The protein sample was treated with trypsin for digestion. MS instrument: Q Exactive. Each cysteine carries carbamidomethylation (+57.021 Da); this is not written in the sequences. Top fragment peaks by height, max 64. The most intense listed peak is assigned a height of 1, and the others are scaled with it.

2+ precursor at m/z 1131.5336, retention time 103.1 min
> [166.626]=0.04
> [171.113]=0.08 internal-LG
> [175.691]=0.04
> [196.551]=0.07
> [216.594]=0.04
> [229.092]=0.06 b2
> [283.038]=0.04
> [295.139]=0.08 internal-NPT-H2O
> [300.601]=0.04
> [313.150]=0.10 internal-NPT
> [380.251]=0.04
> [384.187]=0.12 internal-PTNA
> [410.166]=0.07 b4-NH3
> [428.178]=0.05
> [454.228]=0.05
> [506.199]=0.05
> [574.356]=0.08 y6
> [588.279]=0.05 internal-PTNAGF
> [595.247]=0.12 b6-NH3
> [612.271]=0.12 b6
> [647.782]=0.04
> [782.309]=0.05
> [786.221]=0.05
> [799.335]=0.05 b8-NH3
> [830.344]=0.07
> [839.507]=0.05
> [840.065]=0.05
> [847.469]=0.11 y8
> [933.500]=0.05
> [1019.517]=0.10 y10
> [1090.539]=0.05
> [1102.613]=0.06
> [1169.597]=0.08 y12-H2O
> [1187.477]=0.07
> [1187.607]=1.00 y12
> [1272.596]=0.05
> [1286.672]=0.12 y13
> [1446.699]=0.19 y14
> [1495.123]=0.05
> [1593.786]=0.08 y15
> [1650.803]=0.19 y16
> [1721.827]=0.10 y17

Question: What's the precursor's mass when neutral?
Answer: First m/z − 1.00728, then × 2: 2261.053 Da.

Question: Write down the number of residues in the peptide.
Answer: Number of residues: 22.

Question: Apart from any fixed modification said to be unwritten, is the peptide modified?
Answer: No modifications to list.

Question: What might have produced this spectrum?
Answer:
  NNPTNAGFCVPAGDCLGTGVLK, probability 0.99

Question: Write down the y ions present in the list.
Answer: y6, y8, y10, y12, y13, y14, y15, y16 and y17.